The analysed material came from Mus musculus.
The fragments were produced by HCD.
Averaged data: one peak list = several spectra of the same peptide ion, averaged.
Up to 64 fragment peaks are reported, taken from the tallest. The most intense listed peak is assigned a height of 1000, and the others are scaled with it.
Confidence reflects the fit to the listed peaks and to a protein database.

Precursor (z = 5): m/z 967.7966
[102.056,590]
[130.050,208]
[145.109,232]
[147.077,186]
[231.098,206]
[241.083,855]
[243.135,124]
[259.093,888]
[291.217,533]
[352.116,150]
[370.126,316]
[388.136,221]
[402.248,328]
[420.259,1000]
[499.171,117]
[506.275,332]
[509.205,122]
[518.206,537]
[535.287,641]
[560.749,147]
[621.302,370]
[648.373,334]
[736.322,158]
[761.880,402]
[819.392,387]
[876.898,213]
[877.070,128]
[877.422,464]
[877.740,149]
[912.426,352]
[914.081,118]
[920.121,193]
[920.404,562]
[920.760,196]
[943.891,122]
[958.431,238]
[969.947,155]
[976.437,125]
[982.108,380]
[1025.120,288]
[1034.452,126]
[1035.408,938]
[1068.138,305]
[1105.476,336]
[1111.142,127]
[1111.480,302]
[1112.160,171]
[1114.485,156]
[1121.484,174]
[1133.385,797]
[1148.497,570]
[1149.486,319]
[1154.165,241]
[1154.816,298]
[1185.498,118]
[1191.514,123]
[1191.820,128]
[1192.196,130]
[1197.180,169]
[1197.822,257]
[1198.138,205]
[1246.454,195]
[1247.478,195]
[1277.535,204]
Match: [iTRAQ4plex]-VFDDDS[Phospho]DDIEEEEEADEK[iTRAQ4plex]EC[Carbamidomethyl]EDADDK[iTRAQ4plex]EEDNDIDEK[iTRAQ4plex], 99%
PTMs: an iTRAQ 4-plex tag on the N-terminus, phosphorylation on S6, an iTRAQ 4-plex tag on K18, carbamidomethylation on C20, an iTRAQ 4-plex tag on K26 and an iTRAQ 4-plex tag on K35
Molecular formula: C181[13C]12H293N44[15N]4O92PS
Calculated monoisotopic mass: 4833.9467 Da
Intensity explained: 75%
Peak identities:
[102.056,590] imm. E
[130.050,208] unknown
[145.109,232] tag ion
[147.077,186] unknown
[231.098,206] internal-EE-CO
[241.083,855] internal-EE-H2O
[243.135,124] internal-IE
[259.093,888] internal-EE
[291.217,533] y1+
[352.116,150] unknown
[370.126,316] internal-EEE-H2O
[388.136,221] internal-EEE
[402.248,328] y2-H2O+
[420.259,1000] y2+
[499.171,117] unknown
[506.275,332] b3+
[509.205,122] unknown
[518.206,537] unknown
[535.287,641] y3+
[560.749,147] unknown
[621.302,370] b4+
[648.373,334] y4+
[736.322,158] b5+
[761.880,402] y10++
[819.392,387] y11++
[876.898,213] y12++
[877.070,128] y18+++
[877.422,464] unknown
[877.740,149] unknown
[912.426,352] y13++
[914.081,118] unknown
[920.121,193] unknown
[920.404,562] unknown
[920.760,196] unknown
[943.891,122] unknown
[958.431,238] y20+++
[969.947,155] y14++
[976.437,125] unknown
[982.108,380] y21+++
[1025.120,288] y22+++
[1034.452,126] y15++
[1035.408,938] b8-H3PO4+
[1068.138,305] y23+++
[1105.476,336] y16-H2O++
[1111.142,127] y24+++
[1111.480,302] y24+++ 13C
[1112.160,171] unknown
[1114.485,156] y16++
[1121.484,174] unknown
[1133.385,797] b8+
[1148.497,570] b9-H3PO4+
[1149.486,319] b9-H3PO4+ 13C
[1154.165,241] y25+++
[1154.816,298] unknown
[1185.498,118] unknown
[1191.514,123] unknown
[1191.820,128] unknown
[1192.196,130] unknown
[1197.180,169] y26+++
[1197.822,257] unknown
[1198.138,205] unknown
[1246.454,195] b9+
[1247.478,195] b9+ 13C
[1277.535,204] b10-H3PO4+